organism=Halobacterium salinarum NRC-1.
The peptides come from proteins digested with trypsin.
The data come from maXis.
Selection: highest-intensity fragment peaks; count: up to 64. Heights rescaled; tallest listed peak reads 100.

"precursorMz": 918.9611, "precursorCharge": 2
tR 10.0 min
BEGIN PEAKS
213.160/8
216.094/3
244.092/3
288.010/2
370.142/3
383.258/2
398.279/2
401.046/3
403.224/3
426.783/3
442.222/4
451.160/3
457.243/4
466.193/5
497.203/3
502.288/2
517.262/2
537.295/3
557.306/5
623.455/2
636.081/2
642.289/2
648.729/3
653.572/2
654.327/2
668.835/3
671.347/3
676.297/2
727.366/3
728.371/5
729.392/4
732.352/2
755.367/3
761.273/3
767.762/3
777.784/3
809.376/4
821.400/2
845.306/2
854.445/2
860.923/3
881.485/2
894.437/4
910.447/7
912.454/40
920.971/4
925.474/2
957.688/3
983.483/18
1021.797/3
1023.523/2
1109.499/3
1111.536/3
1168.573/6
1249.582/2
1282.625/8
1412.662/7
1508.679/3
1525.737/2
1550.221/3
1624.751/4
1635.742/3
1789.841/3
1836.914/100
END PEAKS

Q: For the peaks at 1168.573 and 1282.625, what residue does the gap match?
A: The distance between the peaks is 114.052, which fits the residue mass of asparagine (N), 114.043.

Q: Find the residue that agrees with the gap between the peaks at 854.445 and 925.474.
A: A residue mass of 71.037, that of alanine (A), matches the observed gap of 71.029.

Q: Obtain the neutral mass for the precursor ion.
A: 1835.908 Da, the result of (m/z minus 1.00728) times 2.

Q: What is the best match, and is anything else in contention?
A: VIVNENGQAPSGGGGPVER [very high]

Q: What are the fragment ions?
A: 403.224 y3 | 557.306 y5 | 671.347 y7 | 728.371 y8 | 912.454 y10 | 983.483 y11 | 1111.536 y12 | 1168.573 y13 | 1282.625 y14 | 1624.751 y17 | 213.160 b2 | 854.445 b8 | 925.474 b9 | 654.327 y7-17 | 894.437 y10-18 | 1508.679 y16-17 | 860.923 y18-17^2 | 537.295 b5-18 | 910.447 p-17^2 | 1836.914 p

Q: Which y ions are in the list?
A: y3, y5, y7, y8, y10, y11, y12, y13, y14 and y17.